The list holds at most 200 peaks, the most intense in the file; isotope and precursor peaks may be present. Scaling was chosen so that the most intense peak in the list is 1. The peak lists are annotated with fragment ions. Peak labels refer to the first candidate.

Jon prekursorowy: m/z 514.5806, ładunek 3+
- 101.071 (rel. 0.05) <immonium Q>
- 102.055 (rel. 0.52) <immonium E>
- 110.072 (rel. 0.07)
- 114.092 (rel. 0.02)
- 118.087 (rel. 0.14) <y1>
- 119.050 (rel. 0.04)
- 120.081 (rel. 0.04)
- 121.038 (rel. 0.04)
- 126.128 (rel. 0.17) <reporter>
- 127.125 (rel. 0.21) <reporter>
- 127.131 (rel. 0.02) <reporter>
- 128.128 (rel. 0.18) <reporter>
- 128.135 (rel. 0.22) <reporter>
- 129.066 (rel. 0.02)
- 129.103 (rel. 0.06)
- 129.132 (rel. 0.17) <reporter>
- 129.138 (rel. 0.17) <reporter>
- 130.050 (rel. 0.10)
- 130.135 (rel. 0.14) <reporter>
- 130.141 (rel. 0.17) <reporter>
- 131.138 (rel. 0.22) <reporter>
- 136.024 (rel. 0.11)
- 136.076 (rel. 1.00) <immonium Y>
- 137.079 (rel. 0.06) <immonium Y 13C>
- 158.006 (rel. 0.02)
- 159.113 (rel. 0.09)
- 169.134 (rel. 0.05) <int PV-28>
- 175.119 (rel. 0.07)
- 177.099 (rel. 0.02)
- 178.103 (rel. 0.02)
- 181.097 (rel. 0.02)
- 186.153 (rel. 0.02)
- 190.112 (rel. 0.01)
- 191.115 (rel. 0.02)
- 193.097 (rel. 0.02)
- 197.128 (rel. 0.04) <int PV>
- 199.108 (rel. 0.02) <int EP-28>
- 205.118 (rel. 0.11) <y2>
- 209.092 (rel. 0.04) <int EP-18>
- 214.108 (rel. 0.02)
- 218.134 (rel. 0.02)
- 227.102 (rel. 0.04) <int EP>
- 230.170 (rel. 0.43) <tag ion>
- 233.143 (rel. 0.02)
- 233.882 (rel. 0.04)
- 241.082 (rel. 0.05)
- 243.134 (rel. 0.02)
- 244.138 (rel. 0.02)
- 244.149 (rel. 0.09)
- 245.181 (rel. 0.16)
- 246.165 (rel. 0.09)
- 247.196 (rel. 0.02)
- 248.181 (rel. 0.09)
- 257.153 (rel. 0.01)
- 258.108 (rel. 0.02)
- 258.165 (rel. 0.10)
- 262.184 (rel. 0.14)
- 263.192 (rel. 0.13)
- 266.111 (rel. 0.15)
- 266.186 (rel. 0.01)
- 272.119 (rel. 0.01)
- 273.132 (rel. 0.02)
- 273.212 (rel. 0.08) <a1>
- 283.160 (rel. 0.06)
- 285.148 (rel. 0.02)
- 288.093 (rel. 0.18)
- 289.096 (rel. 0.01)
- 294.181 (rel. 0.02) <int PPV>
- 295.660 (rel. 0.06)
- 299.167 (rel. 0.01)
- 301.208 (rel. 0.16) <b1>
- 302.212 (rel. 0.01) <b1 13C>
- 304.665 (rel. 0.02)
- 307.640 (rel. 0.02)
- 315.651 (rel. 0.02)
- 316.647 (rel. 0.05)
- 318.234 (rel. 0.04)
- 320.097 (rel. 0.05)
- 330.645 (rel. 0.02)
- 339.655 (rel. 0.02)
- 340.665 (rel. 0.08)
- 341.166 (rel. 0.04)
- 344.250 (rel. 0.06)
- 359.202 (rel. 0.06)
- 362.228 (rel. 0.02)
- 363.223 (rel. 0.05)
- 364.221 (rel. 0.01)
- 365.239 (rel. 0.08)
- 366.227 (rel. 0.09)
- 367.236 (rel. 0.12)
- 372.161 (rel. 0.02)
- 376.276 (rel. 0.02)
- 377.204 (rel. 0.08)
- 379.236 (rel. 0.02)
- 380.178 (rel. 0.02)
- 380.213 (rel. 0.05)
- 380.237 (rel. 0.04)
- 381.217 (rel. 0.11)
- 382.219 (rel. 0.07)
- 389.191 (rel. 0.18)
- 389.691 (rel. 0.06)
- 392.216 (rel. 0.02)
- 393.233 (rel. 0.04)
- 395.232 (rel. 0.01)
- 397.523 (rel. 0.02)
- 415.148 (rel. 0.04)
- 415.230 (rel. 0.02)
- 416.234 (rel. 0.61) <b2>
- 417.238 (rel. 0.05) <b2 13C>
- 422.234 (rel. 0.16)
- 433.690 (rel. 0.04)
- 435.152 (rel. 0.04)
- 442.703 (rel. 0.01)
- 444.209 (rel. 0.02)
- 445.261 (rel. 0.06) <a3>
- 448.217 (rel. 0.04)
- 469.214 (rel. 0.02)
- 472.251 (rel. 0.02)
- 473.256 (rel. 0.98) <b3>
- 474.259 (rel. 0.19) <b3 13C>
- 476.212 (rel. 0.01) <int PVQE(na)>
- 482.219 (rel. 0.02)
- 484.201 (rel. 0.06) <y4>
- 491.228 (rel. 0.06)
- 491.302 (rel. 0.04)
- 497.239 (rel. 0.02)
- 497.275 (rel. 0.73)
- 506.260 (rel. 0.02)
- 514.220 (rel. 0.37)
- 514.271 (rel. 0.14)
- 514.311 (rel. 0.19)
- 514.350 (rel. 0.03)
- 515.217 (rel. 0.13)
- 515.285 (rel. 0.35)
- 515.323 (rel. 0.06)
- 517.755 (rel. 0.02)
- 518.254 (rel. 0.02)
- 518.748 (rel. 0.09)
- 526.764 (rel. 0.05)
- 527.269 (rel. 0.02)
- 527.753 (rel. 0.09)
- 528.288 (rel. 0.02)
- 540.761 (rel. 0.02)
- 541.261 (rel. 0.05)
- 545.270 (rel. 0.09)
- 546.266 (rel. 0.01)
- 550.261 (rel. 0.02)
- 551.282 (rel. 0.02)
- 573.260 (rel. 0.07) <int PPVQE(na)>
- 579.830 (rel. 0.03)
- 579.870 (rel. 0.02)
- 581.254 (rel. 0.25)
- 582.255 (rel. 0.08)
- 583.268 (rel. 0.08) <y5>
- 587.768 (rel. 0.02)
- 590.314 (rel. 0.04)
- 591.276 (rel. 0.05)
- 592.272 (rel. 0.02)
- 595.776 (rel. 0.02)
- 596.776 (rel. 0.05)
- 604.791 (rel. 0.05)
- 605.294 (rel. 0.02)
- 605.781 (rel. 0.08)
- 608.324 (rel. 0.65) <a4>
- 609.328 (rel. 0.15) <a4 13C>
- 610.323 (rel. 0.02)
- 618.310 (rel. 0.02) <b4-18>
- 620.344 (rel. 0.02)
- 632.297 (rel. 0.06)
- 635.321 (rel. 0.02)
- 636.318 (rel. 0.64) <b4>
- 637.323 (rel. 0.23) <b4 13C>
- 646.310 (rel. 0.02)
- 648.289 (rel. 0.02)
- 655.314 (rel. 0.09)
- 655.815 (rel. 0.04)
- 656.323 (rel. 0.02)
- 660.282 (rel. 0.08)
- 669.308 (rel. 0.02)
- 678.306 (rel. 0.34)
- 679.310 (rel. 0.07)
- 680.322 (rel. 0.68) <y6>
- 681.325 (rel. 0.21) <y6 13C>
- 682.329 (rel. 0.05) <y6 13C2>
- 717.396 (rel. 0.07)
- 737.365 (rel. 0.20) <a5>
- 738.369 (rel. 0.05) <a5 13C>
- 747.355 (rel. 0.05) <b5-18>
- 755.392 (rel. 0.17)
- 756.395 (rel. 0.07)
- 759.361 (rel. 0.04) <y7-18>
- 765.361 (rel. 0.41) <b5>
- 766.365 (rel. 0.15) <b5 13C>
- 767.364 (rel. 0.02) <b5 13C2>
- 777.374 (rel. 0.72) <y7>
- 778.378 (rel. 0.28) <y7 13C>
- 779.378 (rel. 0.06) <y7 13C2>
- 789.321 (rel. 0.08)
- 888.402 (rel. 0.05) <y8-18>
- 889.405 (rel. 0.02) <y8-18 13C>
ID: (tmt)-ADGYEPPVQESV and a sodium ion in place of a proton (+21.982 Da), position not fixed by the fragments - 0.90

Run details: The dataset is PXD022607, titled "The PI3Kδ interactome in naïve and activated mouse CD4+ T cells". The specimen is from Mus musculus. Conditions of this sample: material: CD4+ T cell blasts; extract: streptavidin affinity purification; mixed: p110δ-AviTag vs control pull-down, unstimulated vs TCR-stimulated. Digested with trypsin. The measurements used Q Exactive Plus as the mass spectrometer and HCD for fragmentation.